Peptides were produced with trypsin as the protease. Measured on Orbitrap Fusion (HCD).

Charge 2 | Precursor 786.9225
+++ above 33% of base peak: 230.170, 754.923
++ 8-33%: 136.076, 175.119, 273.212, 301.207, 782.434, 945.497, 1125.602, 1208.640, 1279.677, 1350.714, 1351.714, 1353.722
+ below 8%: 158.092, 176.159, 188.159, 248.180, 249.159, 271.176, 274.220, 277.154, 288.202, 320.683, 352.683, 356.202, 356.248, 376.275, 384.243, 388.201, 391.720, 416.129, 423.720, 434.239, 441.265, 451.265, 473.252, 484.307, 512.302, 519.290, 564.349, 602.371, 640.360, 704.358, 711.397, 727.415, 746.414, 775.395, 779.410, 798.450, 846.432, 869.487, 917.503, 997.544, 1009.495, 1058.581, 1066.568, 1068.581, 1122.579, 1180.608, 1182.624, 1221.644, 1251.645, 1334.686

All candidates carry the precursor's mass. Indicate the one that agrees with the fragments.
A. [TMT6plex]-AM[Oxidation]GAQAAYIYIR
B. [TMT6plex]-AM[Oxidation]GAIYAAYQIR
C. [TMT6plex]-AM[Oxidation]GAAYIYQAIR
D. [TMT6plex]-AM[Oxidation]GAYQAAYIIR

The answer is A, [TMT6plex]-AM[Oxidation]GAQAAYIYIR.

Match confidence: 99%
Explained peaks:
136.076 → immonium Y
158.092 → y1-NH3
175.119 → y1
230.170 → whole tag
271.176 → y2-NH3
273.212 → a1
288.202 → y2
301.207 → b1
384.243 → b2-CH4SO
434.239 → y3-NH3
441.265 → b3-CH4SO
451.265 → y3
512.302 → b4-CH4SO
564.349 → y4
640.360 → b5-CH4SO
704.358 → b5
711.397 → b6-CH4SO
727.415 → y5
754.923 → parent-CH4SO++
775.395 → b6
782.434 → b7-CH4SO
798.450 → y6
846.432 → b7
869.487 → y7
945.497 → b8-CH4SO
997.544 → y8
1009.495 → b8
1058.581 → b9-CH4SO
1068.581 → y9
1122.579 → b9
1125.602 → y10
1208.640 → y11-CH4SO
1221.644 → b10-CH4SO